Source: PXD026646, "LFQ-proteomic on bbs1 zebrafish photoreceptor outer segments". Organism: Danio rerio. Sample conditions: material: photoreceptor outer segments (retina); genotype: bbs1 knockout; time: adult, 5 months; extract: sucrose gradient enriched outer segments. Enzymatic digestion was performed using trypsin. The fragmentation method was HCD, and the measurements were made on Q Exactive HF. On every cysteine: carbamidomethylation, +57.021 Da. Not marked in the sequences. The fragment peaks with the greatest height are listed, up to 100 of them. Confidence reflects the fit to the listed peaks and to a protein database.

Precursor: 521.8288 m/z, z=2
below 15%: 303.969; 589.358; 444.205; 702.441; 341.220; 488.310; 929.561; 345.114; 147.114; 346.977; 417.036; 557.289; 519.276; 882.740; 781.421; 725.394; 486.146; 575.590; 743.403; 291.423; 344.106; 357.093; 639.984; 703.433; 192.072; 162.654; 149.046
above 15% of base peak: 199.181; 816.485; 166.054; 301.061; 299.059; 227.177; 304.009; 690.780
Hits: {"LINLTDILK": "99%"}
Modifications: none | Chemical formula: C48H87N11O14 | Mass error: -0.3 ppm | Intensity explained: 47% | Backbone bonds with an ion: 5 of 8 | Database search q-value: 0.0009 | Organism: Danio rerio | Precursor neutral mass: 1041.643 Da
Annotation:
ion	m/z
y(1)	147.114
a(2)	199.181
b(2)	227.177
b(3)	341.220
y(4)	488.310
y(5)	589.358
y(6)	702.441
y(7)	816.485